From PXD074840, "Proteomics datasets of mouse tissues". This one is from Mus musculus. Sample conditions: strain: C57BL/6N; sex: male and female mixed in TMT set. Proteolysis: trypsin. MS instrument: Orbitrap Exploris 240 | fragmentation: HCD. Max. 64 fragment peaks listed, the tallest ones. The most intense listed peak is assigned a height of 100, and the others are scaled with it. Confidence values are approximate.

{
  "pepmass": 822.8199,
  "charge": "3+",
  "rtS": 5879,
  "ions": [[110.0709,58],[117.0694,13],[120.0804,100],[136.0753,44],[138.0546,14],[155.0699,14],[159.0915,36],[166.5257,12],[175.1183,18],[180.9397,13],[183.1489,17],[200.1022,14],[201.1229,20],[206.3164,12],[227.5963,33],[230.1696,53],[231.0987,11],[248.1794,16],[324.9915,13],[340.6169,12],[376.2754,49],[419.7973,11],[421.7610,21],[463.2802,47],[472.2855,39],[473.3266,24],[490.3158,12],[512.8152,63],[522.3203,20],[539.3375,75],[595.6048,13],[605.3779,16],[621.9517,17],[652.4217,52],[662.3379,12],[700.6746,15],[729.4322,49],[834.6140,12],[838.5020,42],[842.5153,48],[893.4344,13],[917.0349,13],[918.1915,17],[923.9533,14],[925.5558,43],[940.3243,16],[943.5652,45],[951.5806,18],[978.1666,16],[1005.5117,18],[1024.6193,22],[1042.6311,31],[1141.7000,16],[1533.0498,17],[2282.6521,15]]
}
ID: (tmt)-VTLADITVVC(cam)TLLWLYK(tmt) 99%
Formula: C111[13C]8H194N22[15N]2O29S; Monoisotopic mass: 2465.4373 Da; Error: +0.2 ppm; Matched intensity: 44%; Cleavages seen: 10 of 16; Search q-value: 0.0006; Protein's organism: Mus musculus; Measured neutral mass: 2465.438 Da; Order not fixed by the main ion series: V1-D5, C10-L12
Labelled peaks: 136.0753 (imm(Y)), 159.0915 (imm(W)), 201.1229 (TV internal), 230.1696 (tag ion), 376.2754 (y1), 539.3375 (y2), 652.4217 (y3), 729.4322 (b5), 838.5020 (y4), 842.5153 (b6), 925.5558 (b7-H2O), 943.5652 (b7), 951.5806 (y5), 1024.6193 (b8-H2O), 1042.6311 (b8), 1141.7000 (b9)